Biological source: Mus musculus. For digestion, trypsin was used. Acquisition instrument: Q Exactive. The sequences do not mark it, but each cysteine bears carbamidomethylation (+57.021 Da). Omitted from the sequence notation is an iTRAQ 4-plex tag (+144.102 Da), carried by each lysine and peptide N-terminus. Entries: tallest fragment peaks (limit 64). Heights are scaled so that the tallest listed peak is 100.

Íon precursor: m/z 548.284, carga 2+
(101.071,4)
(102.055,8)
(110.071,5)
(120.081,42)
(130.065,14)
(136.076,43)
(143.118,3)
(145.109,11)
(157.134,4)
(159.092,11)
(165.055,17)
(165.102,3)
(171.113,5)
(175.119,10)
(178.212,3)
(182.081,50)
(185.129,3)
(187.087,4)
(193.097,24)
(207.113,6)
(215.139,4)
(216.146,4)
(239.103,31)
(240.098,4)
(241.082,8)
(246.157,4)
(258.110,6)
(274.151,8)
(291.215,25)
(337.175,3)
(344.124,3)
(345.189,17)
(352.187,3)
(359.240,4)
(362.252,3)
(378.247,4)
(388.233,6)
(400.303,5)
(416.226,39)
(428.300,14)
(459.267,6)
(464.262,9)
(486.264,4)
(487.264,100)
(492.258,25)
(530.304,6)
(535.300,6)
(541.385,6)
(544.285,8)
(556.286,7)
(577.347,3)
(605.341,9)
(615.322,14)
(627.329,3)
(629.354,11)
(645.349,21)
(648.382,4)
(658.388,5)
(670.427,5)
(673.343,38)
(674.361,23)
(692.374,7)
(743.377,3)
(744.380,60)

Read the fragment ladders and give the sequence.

Precursor m/z = 548.284, charge = 2+, neutral mass = 1094.553 Da.

The y-ion series, read from the C-terminus, with a start of 19.018 (water plus a proton):
y1 182.081: +163.063 = Y
y2 239.103: +57.022 = G
y3 352.187: +113.084 = L/I
From the last y ion to the whole peptide (MH+): 743.37 = residues not identified by this step

Reading from the N-terminal end, the b series starts at a proton (1.007):
b1 274.151: +273.144 = E with the terminal +144.10
b2 345.189: +71.038 = A
b3 416.226: +71.037 = A
b4 487.264: +71.038 = A
b5 673.343: +186.079 = W
b6 744.380: +71.037 = A
Beyond the last b ion, up to the whole peptide (MH+, less water): 333.17 = residues not identified by this step

The peptide assignment is EAAAWALGY, for which the calculated mass is 1094.552 Da. Caveat: nothing in these steps tells L from I.

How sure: secure, 99%
Matched peaks:
| m/z | ion |
|---|---|
| 182.081 | y1 +Y |
| 239.103 | y2 +G |
| 352.187 | y3 +L |
| 274.151 | b1 +E |
| 345.189 | b2 +A |
| 416.226 | b3 +A |
| 487.264 | b4 +A |
| 673.343 | b5 +W |
| 744.380 | b6 +A |
| 246.157 | a1 |
| 388.233 | a3 |
| 459.267 | a4 |
| 645.349 | a5 |
| 143.118 | internal LG-CO |
| 157.134 | internal AL-CO |
| 171.113 | internal LG |
| 185.129 | internal AL |
| 102.055 | immonium E |
| 136.076 | immonium Y |
| 159.092 | immonium W |
| 145.109 | whole tag |